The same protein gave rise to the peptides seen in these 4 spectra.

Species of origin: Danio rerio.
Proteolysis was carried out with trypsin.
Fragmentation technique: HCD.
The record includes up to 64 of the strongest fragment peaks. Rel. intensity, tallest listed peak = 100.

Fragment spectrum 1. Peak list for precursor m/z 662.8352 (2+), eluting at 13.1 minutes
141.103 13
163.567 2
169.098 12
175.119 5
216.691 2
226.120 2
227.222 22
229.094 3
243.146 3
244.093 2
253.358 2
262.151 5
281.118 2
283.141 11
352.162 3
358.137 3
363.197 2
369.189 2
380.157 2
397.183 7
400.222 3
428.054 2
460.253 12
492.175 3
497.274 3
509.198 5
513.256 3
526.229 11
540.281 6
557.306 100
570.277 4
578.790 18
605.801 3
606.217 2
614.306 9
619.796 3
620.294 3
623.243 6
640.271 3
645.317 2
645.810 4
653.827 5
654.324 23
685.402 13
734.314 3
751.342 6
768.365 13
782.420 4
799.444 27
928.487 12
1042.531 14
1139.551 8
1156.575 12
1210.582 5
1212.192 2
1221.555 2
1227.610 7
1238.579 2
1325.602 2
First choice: PANNENKPPTSR (0.99)
Peaks accounted for:
141.103 13 <a2>
163.567 2 <?>
169.098 12 <b2>
175.119 5 <y1>
216.691 2 <?>
226.120 2 <?>
227.222 22 <?>
229.094 3 <int(NN)>
243.146 3 <int(NK)>
244.093 2 <int(NE)>
253.358 2 <?>
262.151 5 <y2>
281.118 2 <?>
283.141 11 <b3>
352.162 3 <?>
358.137 3 <int(NNE)>
363.197 2 <y3>
369.189 2 <a4>
380.157 2 <b4-17>
397.183 7 <b4>
400.222 3 <y7(2+)>
428.054 2 <?>
460.253 12 <y4>
492.175 3 <?>
497.274 3 <?>
509.198 5 <b5-17>
513.256 3 <y9-17(2+)>
526.229 11 <b5>
540.281 6 <y5-17>
557.306 100 <y5>
570.277 4 <y10-17(2+)>
578.790 18 <y10(2+)>
605.801 3 <y11-17(2+)>
606.217 2 <?>
614.306 9 <y11(2+)>
619.796 3 <?>
620.294 3 <?>
623.243 6 <b6-17>
640.271 3 <b6>
645.317 2 <?>
645.810 4 <?>
653.827 5 <precursor-18(2+)>
654.324 23 <precursor-17(2+)>
685.402 13 <y6>
734.314 3 <?>
751.342 6 <b7-17>
768.365 13 <b7>
782.420 4 <y7-17>
799.444 27 <y7>
928.487 12 <y8>
1042.531 14 <y9>
1139.551 8 <y10-17>
1156.575 12 <y10>
1210.582 5 <y11-17>
1212.192 2 <?>
1221.555 2 <?>
1227.610 7 <y11>
1238.579 2 <?>
1325.602 2 <?>

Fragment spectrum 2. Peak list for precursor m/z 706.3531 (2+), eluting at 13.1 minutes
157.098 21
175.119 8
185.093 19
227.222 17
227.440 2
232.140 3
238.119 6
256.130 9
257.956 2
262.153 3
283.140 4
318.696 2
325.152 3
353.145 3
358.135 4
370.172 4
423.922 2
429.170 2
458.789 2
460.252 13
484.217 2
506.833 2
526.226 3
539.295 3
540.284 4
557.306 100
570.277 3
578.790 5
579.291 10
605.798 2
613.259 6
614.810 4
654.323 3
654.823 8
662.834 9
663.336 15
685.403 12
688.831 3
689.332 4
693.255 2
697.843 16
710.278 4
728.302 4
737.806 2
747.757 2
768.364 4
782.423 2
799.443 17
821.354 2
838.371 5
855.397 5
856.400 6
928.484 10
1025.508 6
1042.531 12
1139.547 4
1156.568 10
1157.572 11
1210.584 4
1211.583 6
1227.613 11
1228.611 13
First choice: SPANNENKPPTSR (0.99)
Peaks accounted for:
157.098 21 <a2>
175.119 8 <y1>
185.093 19 <b2>
227.222 17 <?>
227.440 2 <?>
232.140 3 <?>
238.119 6 <b3-18>
256.130 9 <b3>
257.956 2 <?>
262.153 3 <y2>
283.140 4 <int(PAN)>
318.696 2 <?>
325.152 3 <?>
353.145 3 <b4-17>
358.135 4 <int(NNE)>
370.172 4 <b4>
423.922 2 <?>
429.170 2 <?>
458.789 2 <?>
460.252 13 <y4>
484.217 2 <b5>
506.833 2 <?>
526.226 3 <int(PANNE)>
539.295 3 <y5-18>
540.284 4 <y5-17>
557.306 100 <y5>
570.277 3 <y10-17(2+)>
578.790 5 <y10(2+)>
579.291 10 <?>
605.798 2 <y11-17(2+)>
613.259 6 <b6>
614.810 4 <?>
654.323 3 <y12-17(2+)>
654.823 8 <?>
662.834 9 <y12(2+)>
663.336 15 <?>
685.403 12 <y6>
688.831 3 <?>
689.332 4 <?>
693.255 2 <?>
697.843 16 <precursor-17(2+)>
710.278 4 <b7-17>
728.302 4 <?>
737.806 2 <?>
747.757 2 <?>
768.364 4 <?>
782.423 2 <y7-17>
799.443 17 <y7>
821.354 2 <?>
838.371 5 <b8-17>
855.397 5 <b8>
856.400 6 <?>
928.484 10 <y8>
1025.508 6 <y9-17>
1042.531 12 <y9>
1139.547 4 <y10-17>
1156.568 10 <y10>
1157.572 11 <y10 M+1>
1210.584 4 <y11-17>
1211.583 6 <y11-17 M+1>
1227.613 11 <y11>
1228.611 13 <y11 M+1>

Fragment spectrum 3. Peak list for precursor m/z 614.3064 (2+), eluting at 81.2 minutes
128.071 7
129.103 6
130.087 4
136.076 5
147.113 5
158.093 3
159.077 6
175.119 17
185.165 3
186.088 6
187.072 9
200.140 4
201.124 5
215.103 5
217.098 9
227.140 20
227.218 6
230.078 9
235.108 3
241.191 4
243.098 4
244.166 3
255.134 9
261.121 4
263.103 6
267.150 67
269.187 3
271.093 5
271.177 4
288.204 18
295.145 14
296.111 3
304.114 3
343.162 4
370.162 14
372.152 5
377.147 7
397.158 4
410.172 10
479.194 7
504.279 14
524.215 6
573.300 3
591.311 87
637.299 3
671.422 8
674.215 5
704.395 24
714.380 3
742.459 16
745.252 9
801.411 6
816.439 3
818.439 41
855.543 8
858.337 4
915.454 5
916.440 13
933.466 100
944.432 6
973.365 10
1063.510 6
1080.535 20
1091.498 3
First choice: FFDNISSELR (0.99)
Peaks accounted for:
128.071 7 <?>
129.103 6 <?>
130.087 4 <?>
136.076 5 <?>
147.113 5 <?>
158.093 3 <y1-17>
159.077 6 <?>
175.119 17 <y1>
185.165 3 <?>
186.088 6 <?>
187.072 9 <?>
200.140 4 <?>
201.124 5 <int(IS)>
215.103 5 <?>
217.098 9 <?>
227.140 20 <?>
227.218 6 <?>
230.078 9 <int(DN)>
235.108 3 <int(FD-28)>
241.191 4 <?>
243.098 4 <?>
244.166 3 <?>
255.134 9 <?>
261.121 4 <?>
263.103 6 <int(FD)>
267.150 67 <a2>
269.187 3 <?>
271.093 5 <?>
271.177 4 <y2-17>
288.204 18 <y2>
295.145 14 <b2>
296.111 3 <?>
304.114 3 <int(SSE)>
343.162 4 <int(DNI)>
370.162 14 <?>
372.152 5 <?>
377.147 7 <int(FDN)>
397.158 4 <?>
410.172 10 <b3>
479.194 7 <?>
504.279 14 <y4>
524.215 6 <b4>
573.300 3 <y5-18>
591.311 87 <y5>
637.299 3 <b5>
671.422 8 <?>
674.215 5 <?>
704.395 24 <y6>
714.380 3 <?>
742.459 16 <?>
745.252 9 <?>
801.411 6 <y7-17>
816.439 3 <?>
818.439 41 <y7>
855.543 8 <?>
858.337 4 <?>
915.454 5 <y8-18>
916.440 13 <y8-17>
933.466 100 <y8>
944.432 6 <?>
973.365 10 <?>
1063.510 6 <y9-17>
1080.535 20 <y9>
1091.498 3 <?>

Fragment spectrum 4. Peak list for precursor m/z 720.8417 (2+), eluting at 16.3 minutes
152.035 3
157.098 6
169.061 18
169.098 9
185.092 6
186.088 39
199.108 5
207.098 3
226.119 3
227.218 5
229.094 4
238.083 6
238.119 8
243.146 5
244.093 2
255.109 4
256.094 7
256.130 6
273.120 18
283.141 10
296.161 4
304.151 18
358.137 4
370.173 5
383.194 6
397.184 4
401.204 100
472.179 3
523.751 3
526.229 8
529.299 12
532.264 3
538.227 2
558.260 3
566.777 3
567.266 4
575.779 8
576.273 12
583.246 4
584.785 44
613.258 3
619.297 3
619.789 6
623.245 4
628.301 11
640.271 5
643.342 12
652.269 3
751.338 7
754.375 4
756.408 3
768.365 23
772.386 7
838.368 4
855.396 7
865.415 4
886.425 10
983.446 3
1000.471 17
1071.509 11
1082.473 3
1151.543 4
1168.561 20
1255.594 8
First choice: GQSPANNENKPPTS (0.99)
Peaks accounted for:
152.035 3 <?>
157.098 6 <int(SP-28)>
169.061 18 <b2-17>
169.098 9 <int(PA)>
185.092 6 <int(SP)>
186.088 39 <b2>
199.108 5 <int(PT)>
207.098 3 <y2>
226.119 3 <?>
227.218 5 <?>
229.094 4 <int(NN)>
238.083 6 <?>
238.119 8 <int(SPA-18)>
243.146 5 <int(NK)>
244.093 2 <int(NE)>
255.109 4 <b3-18>
256.094 7 <b3-17>
256.130 6 <int(SPA)>
273.120 18 <b3>
283.141 10 <int(PAN)>
296.161 4 <int(PPT)>
304.151 18 <y3>
358.137 4 <int(NNE)>
370.173 5 <b4>
383.194 6 <y4-18>
397.184 4 <int(PANN)>
401.204 100 <y4>
472.179 3 <int(NNEN)>
523.751 3 <?>
526.229 8 <int(PANNE)>
529.299 12 <y5>
532.264 3 <?>
538.227 2 <b6-17>
558.260 3 <?>
566.777 3 <?>
567.266 4 <?>
575.779 8 <y11-18(2+)>
576.273 12 <y11-17(2+)>
583.246 4 <?>
584.785 44 <y11(2+)>
613.258 3 <?>
619.297 3 <y12-18(2+)>
619.789 6 <y12-17(2+)>
623.245 4 <?>
628.301 11 <y12(2+)>
640.271 5 <int(PANNEN)>
643.342 12 <y6>
652.269 3 <b7-17>
751.338 7 <?>
754.375 4 <y7-18>
756.408 3 <?>
768.365 23 <?>
772.386 7 <y7>
838.368 4 <?>
855.396 7 <?>
865.415 4 <?>
886.425 10 <y8>
983.446 3 <y9-17>
1000.471 17 <y9>
1071.509 11 <y10>
1082.473 3 <?>
1151.543 4 <y11-17>
1168.561 20 <y11>
1255.594 8 <y12>

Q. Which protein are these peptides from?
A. Zgc:55673 protein (lsm14b, A8E580).

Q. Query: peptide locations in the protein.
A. GQSPANNENKPPTS (204-217), SPANNENKPPTSR (206-218), PANNENKPPTSR (207-218), FFDNISSELR (317-326).

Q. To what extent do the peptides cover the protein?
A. 7%, that is 25 of 380 residues.